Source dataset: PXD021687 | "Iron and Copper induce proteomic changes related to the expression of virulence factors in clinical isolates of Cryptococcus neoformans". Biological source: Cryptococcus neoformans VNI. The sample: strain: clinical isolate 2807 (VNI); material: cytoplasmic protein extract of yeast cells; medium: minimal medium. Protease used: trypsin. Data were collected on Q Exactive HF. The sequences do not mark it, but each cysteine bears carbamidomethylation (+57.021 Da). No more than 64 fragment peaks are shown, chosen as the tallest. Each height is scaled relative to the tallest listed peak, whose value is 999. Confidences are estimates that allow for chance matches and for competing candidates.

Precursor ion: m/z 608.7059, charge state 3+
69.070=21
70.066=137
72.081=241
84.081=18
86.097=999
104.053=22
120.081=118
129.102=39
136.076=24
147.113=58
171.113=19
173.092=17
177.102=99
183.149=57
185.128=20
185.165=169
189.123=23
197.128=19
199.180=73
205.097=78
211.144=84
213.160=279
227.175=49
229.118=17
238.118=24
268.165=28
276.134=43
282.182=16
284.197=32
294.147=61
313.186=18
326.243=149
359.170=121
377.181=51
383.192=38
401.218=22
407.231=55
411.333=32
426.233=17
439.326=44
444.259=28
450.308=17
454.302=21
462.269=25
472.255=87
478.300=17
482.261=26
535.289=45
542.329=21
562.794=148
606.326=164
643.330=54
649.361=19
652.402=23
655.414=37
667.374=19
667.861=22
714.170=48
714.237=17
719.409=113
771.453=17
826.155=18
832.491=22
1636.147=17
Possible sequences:
1) VLLIGAGPTGLILAQLM(+15.99)K [very strong, 99%]
Modified residues: oxidation on M17 | Molecular formula: C84H150N20O22S | Theoretical neutral mass: 1823.0954 Da | Share of listed intensity explained: 66% | Bonds covered: 10 of 17 | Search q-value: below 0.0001 | Taxon: Cryptococcus neoformans | Precursor neutral mass: 1823.096 Da
Fragment matches:
69.070=21 n/a
70.066=137 immonium P
72.081=241 immonium V
84.081=18 immonium K-17
86.097=999 immonium L/I
104.053=22 immonium M
120.081=118 n/a
129.102=39 y1-18
136.076=24 n/a
147.113=58 y1
171.113=19 IG internal
173.092=17 n/a
177.102=99 n/a
183.149=57 n/a
185.128=20 LA internal
185.165=169 a2
189.123=23 n/a
197.128=19 n/a
199.180=73 LL-28 internal
205.097=78 n/a
211.144=84 n/a
213.160=279 b2
227.175=49 LL internal
229.118=17 n/a
238.118=24 n/a
268.165=28 n/a
276.134=43 y2-18
282.182=16 n/a
284.197=32 LIG internal
294.147=61 y2
313.186=18 LAQ internal
326.243=149 b3
359.170=121 n/a
377.181=51 n/a
383.192=38 n/a
401.218=22 n/a
407.231=55 y3
411.333=32 a4
426.233=17 n/a
439.326=44 b4
444.259=28 n/a
450.308=17 n/a
454.302=21 n/a
462.269=25 n/a
472.255=87 n/a
478.300=17 n/a
482.261=26 n/a
535.289=45 y4
542.329=21 y5-64
562.794=148 n/a
606.326=164 y5
643.330=54 n/a
649.361=19 n/a
652.402=23 n/a
655.414=37 y6-64
667.374=19 n/a
667.861=22 n/a
714.170=48 n/a
714.237=17 n/a
719.409=113 y6
771.453=17 n/a
826.155=18 n/a
832.491=22 y7
1636.147=17 n/a